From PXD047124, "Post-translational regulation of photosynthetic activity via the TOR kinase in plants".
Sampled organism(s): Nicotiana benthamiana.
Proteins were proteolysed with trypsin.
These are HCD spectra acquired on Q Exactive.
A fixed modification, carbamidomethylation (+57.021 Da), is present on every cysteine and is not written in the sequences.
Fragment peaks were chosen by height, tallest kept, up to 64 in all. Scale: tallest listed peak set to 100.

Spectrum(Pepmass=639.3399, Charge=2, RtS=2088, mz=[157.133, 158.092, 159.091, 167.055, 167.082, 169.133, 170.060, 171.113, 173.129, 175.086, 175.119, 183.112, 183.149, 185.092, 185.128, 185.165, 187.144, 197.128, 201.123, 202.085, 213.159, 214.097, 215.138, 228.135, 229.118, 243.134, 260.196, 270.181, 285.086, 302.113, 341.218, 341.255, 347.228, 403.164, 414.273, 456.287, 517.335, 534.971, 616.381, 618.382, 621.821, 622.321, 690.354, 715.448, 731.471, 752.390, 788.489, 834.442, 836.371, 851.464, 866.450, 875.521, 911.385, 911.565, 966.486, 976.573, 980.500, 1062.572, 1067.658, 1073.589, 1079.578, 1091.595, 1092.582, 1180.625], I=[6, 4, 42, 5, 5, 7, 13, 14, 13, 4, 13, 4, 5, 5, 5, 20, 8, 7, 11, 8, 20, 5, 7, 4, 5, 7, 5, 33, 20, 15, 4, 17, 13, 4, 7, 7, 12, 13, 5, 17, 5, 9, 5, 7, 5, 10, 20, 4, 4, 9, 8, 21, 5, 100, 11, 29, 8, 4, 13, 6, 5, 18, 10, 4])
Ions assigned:
m/z 159.091: immonium W
m/z 260.196: y2
m/z 302.113: b2
m/z 347.228: y3
m/z 403.164: b3
m/z 517.335: y5
m/z 618.382: y6
m/z 731.471: y7
m/z 788.489: y8
m/z 875.521: y9
m/z 976.573: y10
m/z 1073.589: y11-H2O
m/z 1091.595: y11
Rank 1: WDTSGLTGISLK [firm]
Monoisotopic mass: 1276.6663 Da; Precursor error: -0.8 ppm; Intensity explained: 28%; Cleavages seen: 9 of 11